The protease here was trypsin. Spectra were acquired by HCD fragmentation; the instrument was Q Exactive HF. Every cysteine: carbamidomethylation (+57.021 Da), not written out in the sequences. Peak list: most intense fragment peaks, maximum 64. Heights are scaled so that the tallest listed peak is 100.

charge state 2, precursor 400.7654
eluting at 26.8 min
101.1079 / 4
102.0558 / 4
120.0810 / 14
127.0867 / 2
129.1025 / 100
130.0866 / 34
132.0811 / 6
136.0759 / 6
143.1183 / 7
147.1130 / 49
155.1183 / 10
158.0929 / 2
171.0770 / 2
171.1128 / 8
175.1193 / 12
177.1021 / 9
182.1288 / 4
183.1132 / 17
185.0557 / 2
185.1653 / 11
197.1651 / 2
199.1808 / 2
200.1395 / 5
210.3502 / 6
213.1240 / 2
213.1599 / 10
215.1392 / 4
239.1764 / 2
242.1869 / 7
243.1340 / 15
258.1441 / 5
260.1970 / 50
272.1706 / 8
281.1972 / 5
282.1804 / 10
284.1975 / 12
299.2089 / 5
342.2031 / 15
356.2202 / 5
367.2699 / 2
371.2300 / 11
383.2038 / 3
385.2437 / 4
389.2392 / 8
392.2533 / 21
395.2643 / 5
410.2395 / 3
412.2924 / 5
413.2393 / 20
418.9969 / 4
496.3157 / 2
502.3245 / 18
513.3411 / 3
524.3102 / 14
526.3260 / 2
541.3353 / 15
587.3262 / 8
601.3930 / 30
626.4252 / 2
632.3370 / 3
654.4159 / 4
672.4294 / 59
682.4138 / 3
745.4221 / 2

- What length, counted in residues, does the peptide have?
  7 amino acid residues.

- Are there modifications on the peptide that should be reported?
  No, none.

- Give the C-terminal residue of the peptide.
  Lysine (K)

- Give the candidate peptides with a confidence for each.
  {"KAVLEIK": "99%"}

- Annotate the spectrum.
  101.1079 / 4 [a1]
102.0558 / 4 [immonium E]
120.0810 / 14 [n/a]
127.0867 / 2 [n/a]
129.1025 / 100 [y1-H2O]
130.0866 / 34 [y1-NH3]
132.0811 / 6 [n/a]
136.0759 / 6 [n/a]
143.1183 / 7 [int. AV-CO]
147.1130 / 49 [y1]
155.1183 / 10 [n/a]
158.0929 / 2 [n/a]
171.0770 / 2 [n/a]
171.1128 / 8 [int. AV]
175.1193 / 12 [n/a]
177.1021 / 9 [n/a]
182.1288 / 4 [b2-H2O]
183.1132 / 17 [b2-NH3]
185.0557 / 2 [n/a]
185.1653 / 11 [int. VL-CO]
197.1651 / 2 [n/a]
199.1808 / 2 [n/a]
200.1395 / 5 [b2]
210.3502 / 6 [n/a]
213.1240 / 2 [n/a]
213.1599 / 10 [int. VL]
215.1392 / 4 [int. LE-CO]
239.1764 / 2 [n/a]
242.1869 / 7 [y2-H2O]
243.1340 / 15 [int. LE]
258.1441 / 5 [n/a]
260.1970 / 50 [y2]
272.1706 / 8 [n/a]
281.1972 / 5 [b3-H2O]
282.1804 / 10 [b3-NH3]
284.1975 / 12 [int. AVL]
299.2089 / 5 [b3]
342.2031 / 15 [int. VLE]
356.2202 / 5 [int. LEI]
367.2699 / 2 [n/a]
371.2300 / 11 [y3-H2O]
383.2038 / 3 [n/a]
385.2437 / 4 [n/a]
389.2392 / 8 [y3]
392.2533 / 21 [precursor-NH3++]
395.2643 / 5 [b4-NH3]
410.2395 / 3 [n/a]
412.2924 / 5 [b4]
413.2393 / 20 [int. AVLE]
418.9969 / 4 [n/a]
496.3157 / 2 [n/a]
502.3245 / 18 [y4]
513.3411 / 3 [a5]
524.3102 / 14 [b5-NH3]
526.3260 / 2 [n/a]
541.3353 / 15 [b5]
587.3262 / 8 [n/a]
601.3930 / 30 [y5]
626.4252 / 2 [a6]
632.3370 / 3 [n/a]
654.4159 / 4 [b6]
672.4294 / 59 [y6]
682.4138 / 3 [n/a]
745.4221 / 2 [n/a]

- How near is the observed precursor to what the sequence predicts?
  That is an error of -0.6 ppm, since the calculated m/z is 400.7656.

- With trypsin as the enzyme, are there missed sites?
  Yes, 1: after K1.